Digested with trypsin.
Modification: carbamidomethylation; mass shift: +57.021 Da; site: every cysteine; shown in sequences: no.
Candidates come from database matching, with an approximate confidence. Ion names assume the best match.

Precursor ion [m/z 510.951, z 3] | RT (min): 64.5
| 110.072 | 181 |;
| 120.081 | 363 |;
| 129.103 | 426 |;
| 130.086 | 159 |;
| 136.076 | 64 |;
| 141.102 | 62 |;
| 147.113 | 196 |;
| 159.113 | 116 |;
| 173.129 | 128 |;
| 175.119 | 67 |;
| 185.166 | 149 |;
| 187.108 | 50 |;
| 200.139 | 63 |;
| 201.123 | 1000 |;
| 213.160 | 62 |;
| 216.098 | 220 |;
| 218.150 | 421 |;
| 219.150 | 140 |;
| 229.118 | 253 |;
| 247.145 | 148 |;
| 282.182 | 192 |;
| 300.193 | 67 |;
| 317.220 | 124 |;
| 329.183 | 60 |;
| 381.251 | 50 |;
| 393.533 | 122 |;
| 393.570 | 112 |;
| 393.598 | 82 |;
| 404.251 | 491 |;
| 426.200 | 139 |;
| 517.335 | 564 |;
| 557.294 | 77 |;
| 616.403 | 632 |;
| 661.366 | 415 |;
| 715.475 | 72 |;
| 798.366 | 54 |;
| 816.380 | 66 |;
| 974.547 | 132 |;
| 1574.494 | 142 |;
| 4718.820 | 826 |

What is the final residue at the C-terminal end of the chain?
It is lysine (K).

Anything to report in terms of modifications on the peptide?
No.

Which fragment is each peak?
147.113 is y1 +K, 218.150 is y2 +A, 317.220 is y3 +V, 159.113 is y3^2, 404.251 is y4 +S, 517.335 is y5 +I, 616.403 is y6 +V, 715.475 is y7 +V, 974.547 is y10 +GDS, 229.118 is b2 +DL, 557.294 is b5 +SQI, 816.380 is b8 +GDS, 129.103 is y1-H2O, 130.086 is y1-NH3, 200.139 is y2-H2O, 300.193 is y3-NH3, 426.200 is b4-H2O, 798.366 is b8-H2O, 201.123 is a2, 185.166 is internal VI-CO, 187.108 is internal SV, 213.160 is internal VI, 216.098 is internal SQ, 329.183 is internal LSQ

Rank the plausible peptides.
DLSQIGDSVVISVAK [99%]

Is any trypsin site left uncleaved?
Zero.

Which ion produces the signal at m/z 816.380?
The m/z 816.380 peak is b8, meaning the first 8 residues (DLSQIGDS), charge 1+.

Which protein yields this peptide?
DNA sliding clamp PCNA (A0A3Q0KFE4), residues 150 to 164 (shared; other genes: 1).